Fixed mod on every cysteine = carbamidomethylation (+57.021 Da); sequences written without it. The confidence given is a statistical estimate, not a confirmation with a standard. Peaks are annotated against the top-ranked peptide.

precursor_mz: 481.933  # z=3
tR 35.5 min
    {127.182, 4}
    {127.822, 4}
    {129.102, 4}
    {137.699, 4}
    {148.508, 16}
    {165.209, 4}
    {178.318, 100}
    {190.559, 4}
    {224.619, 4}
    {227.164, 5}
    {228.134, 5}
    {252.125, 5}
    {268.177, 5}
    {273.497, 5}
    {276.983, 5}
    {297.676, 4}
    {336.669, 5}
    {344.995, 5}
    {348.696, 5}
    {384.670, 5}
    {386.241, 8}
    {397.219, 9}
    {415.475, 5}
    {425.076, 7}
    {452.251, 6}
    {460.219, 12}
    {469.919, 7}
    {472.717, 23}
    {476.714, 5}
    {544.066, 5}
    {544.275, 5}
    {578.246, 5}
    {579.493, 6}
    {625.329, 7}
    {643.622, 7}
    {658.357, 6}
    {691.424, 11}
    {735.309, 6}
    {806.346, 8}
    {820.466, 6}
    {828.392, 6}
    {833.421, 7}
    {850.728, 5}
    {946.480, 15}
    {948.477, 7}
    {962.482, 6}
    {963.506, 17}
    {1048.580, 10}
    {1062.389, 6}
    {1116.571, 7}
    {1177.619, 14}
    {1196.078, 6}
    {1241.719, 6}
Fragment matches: 691.424 z6 | 820.466 z7 | 1048.580 z9 | 1177.619 z10 | 268.177 c2 | 397.219 c3 | 625.329 c5 | 1116.571 c9 | 129.102 y1-H2O
Match: IHEEVEKFSVVK
P(correct): 0.90
Theoretical neutral mass: 1442.7769 Da | Matched intensity: 16% | Bonds covered: 5 of 11 | Precursor neutral mass: 1442.777 Da

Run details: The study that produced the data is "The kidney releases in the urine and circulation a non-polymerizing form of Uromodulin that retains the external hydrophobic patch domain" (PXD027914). The digesting enzyme was trypsin. MS2 fragmentation method: EThcD.